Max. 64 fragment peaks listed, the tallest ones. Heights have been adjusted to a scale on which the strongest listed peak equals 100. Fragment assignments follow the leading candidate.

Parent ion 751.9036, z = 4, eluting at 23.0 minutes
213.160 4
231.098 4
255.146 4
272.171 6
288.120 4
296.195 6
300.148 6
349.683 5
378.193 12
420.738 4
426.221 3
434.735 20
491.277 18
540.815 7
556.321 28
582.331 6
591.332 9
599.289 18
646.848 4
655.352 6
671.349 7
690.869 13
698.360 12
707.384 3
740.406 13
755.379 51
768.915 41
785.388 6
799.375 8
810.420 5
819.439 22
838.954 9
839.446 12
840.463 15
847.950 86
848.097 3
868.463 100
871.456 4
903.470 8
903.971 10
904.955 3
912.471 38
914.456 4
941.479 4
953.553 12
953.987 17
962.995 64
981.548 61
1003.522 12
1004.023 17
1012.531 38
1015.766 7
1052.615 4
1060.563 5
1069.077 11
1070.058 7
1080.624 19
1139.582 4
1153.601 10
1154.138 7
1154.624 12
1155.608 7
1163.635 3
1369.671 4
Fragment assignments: 213.160 is int(IV) | 231.098 is int(TE) | 255.146 is y2-NH3+ | 272.171 is y2+ | 288.120 is int(TEG) | 300.148 is b5++ | 349.683 is b6++ | 378.193 is b7++ | 426.221 is b8-NH3++ | 434.735 is b8++ | 491.277 is b9++ | 540.815 is b10++ | 556.321 is y5+ | 582.331 is b11-H2O++ | 591.332 is b11++ | 599.289 is b5+ | 646.848 is b12-H2O++ | 655.352 is y12++ | 671.349 is y6+ | 690.869 is y13++ | 698.360 is b6+ | 740.406 is y14++ | 755.379 is b7+ | 768.915 is y15++ | 785.388 is y7+ | 819.439 is y16++ | 839.446 is b17-H2O++ | 840.463 is a8+ | 847.950 is y17++ | 868.463 is b8+ | 903.470 is y18-H2O++ | 903.971 is y18-H2O++ M+1 | 912.471 is y18++ | 953.553 is a9+ | 953.987 is y19-H2O++ | 962.995 is y19++ | 981.548 is b9+ | 1003.522 is y20-H2O++ | 1004.023 is y20-NH3++ | 1012.531 is y20++ | 1052.615 is a10+ | 1060.563 is y21-NH3++ | 1069.077 is y21++ | 1080.624 is b10+ | 1153.601 is y11+
Hits:
#1 RAENQVGLIVTEGTGVARPASLNDANVPR | very high, 99%
PTMs: none; Theoretical neutral mass: 3003.5850 Da; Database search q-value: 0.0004; Source protein: Old yellow enzyme (OYE)-family NADH:flavin oxidoreductase (CCNA_02213, A0A0H3C8H7); Residues whose order the peaks leave open: R1-Q5, P19-L22, A25-V27, P28-R29

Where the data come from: Sample origin: Caulobacter vibrioides NA1000. Protein cleavage by trypsin. Instrument = Q Exactive; fragmentation = HCD.